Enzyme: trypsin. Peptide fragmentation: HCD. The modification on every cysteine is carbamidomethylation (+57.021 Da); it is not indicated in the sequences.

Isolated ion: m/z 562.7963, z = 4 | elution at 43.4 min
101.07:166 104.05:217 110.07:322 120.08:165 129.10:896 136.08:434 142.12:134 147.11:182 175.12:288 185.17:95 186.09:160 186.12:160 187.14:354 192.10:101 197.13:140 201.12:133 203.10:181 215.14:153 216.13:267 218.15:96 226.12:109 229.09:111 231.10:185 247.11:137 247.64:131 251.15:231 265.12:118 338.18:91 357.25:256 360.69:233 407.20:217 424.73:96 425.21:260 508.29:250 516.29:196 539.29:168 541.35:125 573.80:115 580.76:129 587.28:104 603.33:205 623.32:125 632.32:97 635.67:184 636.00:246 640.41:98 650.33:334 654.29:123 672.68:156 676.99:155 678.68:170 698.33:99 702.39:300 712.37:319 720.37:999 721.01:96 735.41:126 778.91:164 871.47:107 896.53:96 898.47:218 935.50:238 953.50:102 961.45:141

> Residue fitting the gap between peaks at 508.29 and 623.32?
Observed 115.03, residue mass 115.03, matched to asparagine (N) with deamidation.

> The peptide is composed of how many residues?
It contains 19 residues.

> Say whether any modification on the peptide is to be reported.
The answer is yes: deamidation on N15.

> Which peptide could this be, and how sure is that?
ITEYGKHEELLSKPN[+0.9840]GIYR
Est. probability: 0.99

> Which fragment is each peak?
  175.12 y1
  338.18 y2
  508.29 y4
  623.32 y5
  720.37 y6
  360.69 y6(2+)
  424.73 y7(2+)
  935.50 y8
  778.91 y13(2+)
  871.47 y15(2+)
  635.67 y16(3+)
  678.68 y17(3+)
  712.37 y18(3+)
  215.14 b2
  516.29 y9-NH3(2+)
  197.13 b2-H2O
  187.14 a2
  110.07 immonium H
  136.08 immonium Y
  636.00 y16(3+) M+1
Probably mixed in: LHSSPQMAAQHNM[+15.9949]VDDGSGKVEIWR/5 at m/z 562.67, with b2 251.15, b4 425.21, y4 603.33, b6 650.33, y5 702.39